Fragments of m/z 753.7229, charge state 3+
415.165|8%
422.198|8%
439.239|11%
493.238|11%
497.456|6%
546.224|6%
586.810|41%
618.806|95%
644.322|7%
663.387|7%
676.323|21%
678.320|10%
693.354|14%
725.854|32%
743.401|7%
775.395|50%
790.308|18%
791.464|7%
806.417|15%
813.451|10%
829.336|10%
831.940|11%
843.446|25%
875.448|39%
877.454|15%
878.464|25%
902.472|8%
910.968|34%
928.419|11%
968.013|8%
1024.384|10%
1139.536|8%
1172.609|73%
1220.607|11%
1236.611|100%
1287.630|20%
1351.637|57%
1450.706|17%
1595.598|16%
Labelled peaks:
678.320	y5
806.417	y6 +K
877.454	y7 +A
439.239	y7++
1139.536	y9 +DF
1236.611	y10 +P
618.806	y10++
1351.637	y11 +D
676.323	y11++
1450.706	y12 +V
725.854	y12++
775.395	y13++ +V
831.940	y14++ +L
875.448	y15++ +S
910.968	y16++ +A
1172.609	y10-CH4SO
586.810	y10-CH4SO++
1287.630	y11-CH4SO
644.322	y11-CH4SO++
843.446	y15-CH4SO++
422.198	b4-NH3
493.238	b5-NH3
693.354	b7-NH3
Top hit: NPNLASLVVDPDFAKEM(+15.99)VQR
How sure: 0.99
Lower-ranked matches: n/a
Mods: oxidation on M17 | Precursor error: +4.6 ppm | Explained intensity: 81% | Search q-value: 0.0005 | Measured neutral mass: 2258.147 Da | Order not shown by the fragments: N1-L4, D12-F13, E16-R20

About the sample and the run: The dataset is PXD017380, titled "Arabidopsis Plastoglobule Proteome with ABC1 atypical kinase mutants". Source organism: Arabidopsis thaliana. Cleavage enzyme: trypsin. The experiment used Q Exactive as its mass spectrometer.